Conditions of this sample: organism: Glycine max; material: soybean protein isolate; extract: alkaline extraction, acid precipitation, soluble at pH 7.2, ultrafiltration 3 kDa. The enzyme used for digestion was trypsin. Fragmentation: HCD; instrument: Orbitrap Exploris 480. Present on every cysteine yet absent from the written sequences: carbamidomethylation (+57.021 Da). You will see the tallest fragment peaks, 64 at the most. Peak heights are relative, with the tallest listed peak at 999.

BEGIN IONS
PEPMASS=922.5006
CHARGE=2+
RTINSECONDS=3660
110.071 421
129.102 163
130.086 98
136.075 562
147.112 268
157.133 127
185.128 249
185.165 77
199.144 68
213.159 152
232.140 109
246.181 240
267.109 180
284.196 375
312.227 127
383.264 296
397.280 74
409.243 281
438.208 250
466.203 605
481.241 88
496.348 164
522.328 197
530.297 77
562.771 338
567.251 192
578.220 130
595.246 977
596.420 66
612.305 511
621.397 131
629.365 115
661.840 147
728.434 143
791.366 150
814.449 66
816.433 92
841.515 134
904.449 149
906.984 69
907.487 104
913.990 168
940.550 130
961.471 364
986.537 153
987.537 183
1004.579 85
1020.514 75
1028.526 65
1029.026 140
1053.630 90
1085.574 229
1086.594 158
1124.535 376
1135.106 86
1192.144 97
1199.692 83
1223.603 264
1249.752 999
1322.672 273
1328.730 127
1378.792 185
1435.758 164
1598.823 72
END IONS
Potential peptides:
#1 [+42.0106]-ATNHEPVLGYVVLYVK - 99%
Molecular formula: C87H134N20O24
Calculated mass: 1842.9880 Da
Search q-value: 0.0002
From protein: VOC domain-containing protein (LOC100527071, C6T374)
Measured neutral mass: 1842.987 Da
Peak labels: 110.071 = immonium H; 129.102 = y(1)-H2O+; 130.086 = y(1)-NH3+; 136.075 = immonium Y; 147.112 = y(1)+; 185.165 = internal VL-CO; 199.144 = internal VV; 213.159 = internal VL; 246.181 = y(2)+; 267.109 = internal HE; 312.227 = internal VVL; 409.243 = y(3)+; 438.208 = a(4)+; 466.203 = b(4)+; 481.241 = b(9)++; 522.328 = y(4)+; 530.297 = internal PVLGY; 562.771 = b(10)++; 567.251 = a(5)+; 578.220 = b(5)-NH3+; 595.246 = b(5)+; 612.305 = b(11)++; 621.397 = y(5)+; 629.365 = internal PVLGYV; 661.840 = b(12)++; 791.366 = b(7)+; 904.449 = b(8)+; 913.990 = precursor-NH3++; 940.550 = y(8)+; 961.471 = b(9)+; 1053.630 = y(9)+; 1124.535 = b(10)+; 1223.603 = b(11)+; 1249.752 = y(11)+; 1322.672 = b(12)+; 1378.792 = y(12)+; 1435.758 = b(13)+; 1598.823 = b(14)+